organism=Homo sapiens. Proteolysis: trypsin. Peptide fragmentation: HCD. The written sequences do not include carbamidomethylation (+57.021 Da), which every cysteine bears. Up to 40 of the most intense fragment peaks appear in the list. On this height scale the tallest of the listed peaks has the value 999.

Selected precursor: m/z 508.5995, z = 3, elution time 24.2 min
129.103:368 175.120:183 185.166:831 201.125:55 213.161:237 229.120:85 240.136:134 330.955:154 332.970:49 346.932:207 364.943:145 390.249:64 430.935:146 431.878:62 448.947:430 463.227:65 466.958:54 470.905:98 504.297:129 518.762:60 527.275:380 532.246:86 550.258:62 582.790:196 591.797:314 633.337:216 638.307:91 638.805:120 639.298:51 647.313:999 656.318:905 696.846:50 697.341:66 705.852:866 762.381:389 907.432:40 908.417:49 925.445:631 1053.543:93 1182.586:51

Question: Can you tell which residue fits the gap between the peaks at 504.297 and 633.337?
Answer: The gap is 129.040, which matches glutamate (E), residue mass 129.043.

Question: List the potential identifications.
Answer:
1. IVEEKYEENSKR: near certain

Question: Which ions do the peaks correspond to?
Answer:
- 175.120: y1
- 185.166: a2
- 201.125: int. VE-CO
- 213.161: b2
- 229.120: int. VE
- 390.249: y3
- 463.227: y7++
- 470.905: y11+++
- 504.297: y4
- 518.762: y8-NH3++
- 527.275: y8++
- 550.258: int. EEKY
- 582.790: y9-H2O++
- 591.797: y9++
- 633.337: y5
- 647.313: y10-H2O++
- 656.318: y10++
- 696.846: y11-H2O++
- 697.341: y11-NH3++
- 705.852: y11++
- 762.381: y6
- 907.432: y7-H2O
- 908.417: y7-NH3
- 925.445: y7
- 1053.543: y8
- 1182.586: y9